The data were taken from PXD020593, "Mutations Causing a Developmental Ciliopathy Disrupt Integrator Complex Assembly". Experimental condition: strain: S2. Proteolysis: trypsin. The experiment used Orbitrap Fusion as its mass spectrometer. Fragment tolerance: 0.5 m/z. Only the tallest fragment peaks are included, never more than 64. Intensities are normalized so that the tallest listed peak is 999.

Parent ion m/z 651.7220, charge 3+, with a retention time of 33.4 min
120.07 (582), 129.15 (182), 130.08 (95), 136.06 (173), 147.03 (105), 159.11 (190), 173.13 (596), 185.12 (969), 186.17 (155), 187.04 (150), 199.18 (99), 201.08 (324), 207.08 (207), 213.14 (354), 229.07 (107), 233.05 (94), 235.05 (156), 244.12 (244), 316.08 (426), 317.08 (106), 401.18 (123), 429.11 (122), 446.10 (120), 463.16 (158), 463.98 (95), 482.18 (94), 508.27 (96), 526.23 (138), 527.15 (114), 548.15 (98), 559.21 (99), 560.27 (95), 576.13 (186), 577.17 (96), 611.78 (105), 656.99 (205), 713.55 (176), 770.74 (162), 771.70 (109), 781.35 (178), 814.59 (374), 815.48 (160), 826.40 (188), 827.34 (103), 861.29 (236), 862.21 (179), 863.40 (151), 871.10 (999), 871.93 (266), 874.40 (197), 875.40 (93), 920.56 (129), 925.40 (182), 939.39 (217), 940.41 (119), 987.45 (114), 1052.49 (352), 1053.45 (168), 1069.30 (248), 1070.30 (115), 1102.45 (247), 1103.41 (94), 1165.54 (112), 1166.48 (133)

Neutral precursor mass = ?
1952.144 Da, from (m/z − 1.00728) × 3.

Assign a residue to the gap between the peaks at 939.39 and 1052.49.
That is a gap of 113.10, so it matches leucine or isoleucine (L/I) (residue mass 113.08).

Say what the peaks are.
y1+ +K 147.03
y2+ +P 244.12
y3++ +T 173.13
y7+ 826.40
y8+ +I 939.39
y9+ +I 1052.49
y10+ +I 1165.54
y11++ +F 656.99
y12++ +L 713.55
y14++ +SD 814.59
y15++ +L 871.10
y16++ +V 920.56
b2+ +LV 213.14
a2+ 185.12
b9++ or y13-H2O+++ 508.27
Imm-F 120.07
y7+ isotope 827.34
y8+ isotope 940.41
y9+ isotope 1053.45

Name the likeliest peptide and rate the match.
LVLSDLFIIINRPNTPK
Confidence: confident, 99%

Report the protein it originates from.
Transportin-1 (Tnpo, Q86PD5, Drosophila melanogaster), residues 752 to 768.

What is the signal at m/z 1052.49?
Peak at m/z 1052.49, assigned y9+: the last 9 residues (IINRPNTPK), charge 1+.

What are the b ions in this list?
b2.

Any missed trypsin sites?
No.